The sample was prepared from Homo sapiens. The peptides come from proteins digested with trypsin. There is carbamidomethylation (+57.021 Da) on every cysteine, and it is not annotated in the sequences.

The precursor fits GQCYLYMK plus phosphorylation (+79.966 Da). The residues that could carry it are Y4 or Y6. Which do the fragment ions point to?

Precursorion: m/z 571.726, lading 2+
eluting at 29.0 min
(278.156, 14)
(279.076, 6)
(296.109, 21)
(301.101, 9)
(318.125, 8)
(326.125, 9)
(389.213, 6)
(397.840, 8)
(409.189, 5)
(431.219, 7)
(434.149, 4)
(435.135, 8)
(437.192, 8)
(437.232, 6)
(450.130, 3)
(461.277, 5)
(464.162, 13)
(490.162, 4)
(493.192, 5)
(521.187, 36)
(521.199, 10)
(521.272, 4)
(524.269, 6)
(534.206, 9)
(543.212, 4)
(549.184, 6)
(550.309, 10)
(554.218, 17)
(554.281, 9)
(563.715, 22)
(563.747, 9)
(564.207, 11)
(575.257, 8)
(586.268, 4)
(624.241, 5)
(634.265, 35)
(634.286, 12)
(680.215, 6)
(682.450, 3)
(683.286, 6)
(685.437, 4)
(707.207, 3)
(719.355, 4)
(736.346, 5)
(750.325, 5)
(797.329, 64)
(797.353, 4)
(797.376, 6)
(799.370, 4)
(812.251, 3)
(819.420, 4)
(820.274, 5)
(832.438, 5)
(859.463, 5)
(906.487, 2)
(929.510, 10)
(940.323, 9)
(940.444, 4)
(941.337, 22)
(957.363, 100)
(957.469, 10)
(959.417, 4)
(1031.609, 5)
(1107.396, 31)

Y6 carries the modification: GQCYLY(ph)MK. The modification must be on Y6, not on Y4, to fit y3 at 521.187 and y4 at 634.265.

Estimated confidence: very high
Annotation: y2 at 278.156, a3 at 318.125, y3 at 521.187, y7++ at 543.212, y4 at 634.265, CYLY(ph) internal at 680.215, y5 at 797.329, y6-NH3 at 940.323, y6 at 957.363